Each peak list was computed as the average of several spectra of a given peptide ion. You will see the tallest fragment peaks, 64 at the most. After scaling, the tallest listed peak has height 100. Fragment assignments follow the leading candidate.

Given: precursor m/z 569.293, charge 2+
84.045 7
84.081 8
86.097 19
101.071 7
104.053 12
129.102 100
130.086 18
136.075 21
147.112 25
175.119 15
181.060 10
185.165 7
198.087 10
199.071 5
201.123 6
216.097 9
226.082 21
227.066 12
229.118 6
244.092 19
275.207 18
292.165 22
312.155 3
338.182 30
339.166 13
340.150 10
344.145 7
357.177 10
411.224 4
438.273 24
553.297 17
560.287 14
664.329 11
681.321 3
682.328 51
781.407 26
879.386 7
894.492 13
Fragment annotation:
129.102 → y1-H2O
781.407 → y6
147.112 → y1
438.273 → y3
292.165 → internal YK
226.082 → b2-H2O
136.075 → imm. Y
244.092 → b2
86.097 → imm. L/I
275.207 → y2
130.086 → y1-NH3
553.297 → y4
560.287 → precursor-H2O++
339.166 → b3-H2O
894.492 → y7
227.066 → b2-NH3
664.329 → y5-H2O
357.177 → b3
340.150 → b3-NH3
216.097 → a2
84.081 → imm. K-NH3
84.045 → imm. E-H2O
344.145 → internal VED
101.071 → a1
201.123 → internal DL-CO
229.118 → internal DL
First choice: QDLVEDYKK
Confidence in the match: 99%
Chemical formula: C50H80N12O18 | Monoisotopic mass: 1136.5714 Da | Order not fixed by the main ion series: Q1-D2, V4-E5

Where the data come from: Biological source: Homo sapiens. Fragmentation was done with HCD.